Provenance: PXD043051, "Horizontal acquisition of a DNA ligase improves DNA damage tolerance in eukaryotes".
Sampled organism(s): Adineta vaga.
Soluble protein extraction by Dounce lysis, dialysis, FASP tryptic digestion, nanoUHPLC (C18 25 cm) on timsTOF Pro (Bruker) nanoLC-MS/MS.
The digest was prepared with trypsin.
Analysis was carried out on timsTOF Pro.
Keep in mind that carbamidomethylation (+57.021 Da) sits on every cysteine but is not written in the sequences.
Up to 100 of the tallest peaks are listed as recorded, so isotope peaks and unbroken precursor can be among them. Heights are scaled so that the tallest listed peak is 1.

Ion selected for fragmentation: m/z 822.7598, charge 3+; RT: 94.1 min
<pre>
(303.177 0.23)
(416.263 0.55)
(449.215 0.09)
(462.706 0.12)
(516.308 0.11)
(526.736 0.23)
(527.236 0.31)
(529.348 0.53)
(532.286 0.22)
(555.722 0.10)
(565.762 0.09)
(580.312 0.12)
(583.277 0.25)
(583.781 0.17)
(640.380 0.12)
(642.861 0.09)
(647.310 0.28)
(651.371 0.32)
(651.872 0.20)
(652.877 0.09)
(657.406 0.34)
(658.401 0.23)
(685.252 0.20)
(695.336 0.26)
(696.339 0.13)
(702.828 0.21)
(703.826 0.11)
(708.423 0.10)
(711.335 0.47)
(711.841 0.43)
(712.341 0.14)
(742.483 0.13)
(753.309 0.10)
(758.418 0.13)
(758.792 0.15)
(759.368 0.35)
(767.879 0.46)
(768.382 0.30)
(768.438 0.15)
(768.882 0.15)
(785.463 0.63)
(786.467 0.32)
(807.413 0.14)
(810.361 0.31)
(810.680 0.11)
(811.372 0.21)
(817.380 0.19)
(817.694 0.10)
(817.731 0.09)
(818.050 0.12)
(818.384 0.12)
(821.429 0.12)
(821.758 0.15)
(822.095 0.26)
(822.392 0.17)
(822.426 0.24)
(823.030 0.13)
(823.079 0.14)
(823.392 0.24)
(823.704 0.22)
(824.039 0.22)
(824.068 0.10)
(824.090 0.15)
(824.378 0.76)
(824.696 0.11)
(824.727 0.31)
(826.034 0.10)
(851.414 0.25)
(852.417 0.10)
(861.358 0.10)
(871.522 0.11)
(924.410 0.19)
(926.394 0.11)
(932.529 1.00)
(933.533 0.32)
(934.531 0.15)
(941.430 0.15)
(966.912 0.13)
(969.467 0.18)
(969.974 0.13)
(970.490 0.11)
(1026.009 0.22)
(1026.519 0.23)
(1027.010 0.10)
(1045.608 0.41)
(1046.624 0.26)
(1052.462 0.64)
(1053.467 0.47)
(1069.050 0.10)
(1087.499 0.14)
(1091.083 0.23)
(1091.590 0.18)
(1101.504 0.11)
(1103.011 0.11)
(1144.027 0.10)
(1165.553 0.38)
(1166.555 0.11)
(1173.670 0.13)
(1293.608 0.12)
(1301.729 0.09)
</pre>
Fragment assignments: y7 (932.529), b9 (1052.462), y6 (785.463), y3 (416.263), y4 (529.348), b9 isotope (1053.467), b12++ (711.335), b13++ (767.879), b12++ isotope (711.841), y8 (1045.608), b10 (1165.553), b13-NH3++ (759.368), y5 (657.406), y7 isotope (933.533), y10++ (651.371), y6 isotope (786.467), b7 (810.361), b13++ isotope (768.382), b11++ (647.310), b6 (695.336), b10++ (583.277), b17++ isotope (1026.519), y2 (303.177), b9++ (526.736), b17++ (1026.009), b12-NH3++ (702.828), y10++ isotope (651.872), b8 (924.410), b16++ (969.467), b10++ isotope (583.781), y7 2nd isotope (934.531), b13++ 2nd isotope (768.882), y6-NH3 (768.438), b12++ 2nd isotope (712.341), y9 (1173.670), b6 isotope (696.339), b16++ isotope (969.974), b5 (580.312), b11 (1293.608), y5-NH3 (640.380), b8++ (462.706), b10 isotope (1166.555), y10-NH3++ (642.861), b4-H2O (449.215), y10 (1301.729)
Candidate: HLSELDDNQIQQLFQQLIQR [99%]
Formula: C107H172N32O35
Monoisotopic mass: 2465.2663 Da
Precursor mass error: -3.5 ppm
Stretches of unproven order: H1-L5, Q19-R20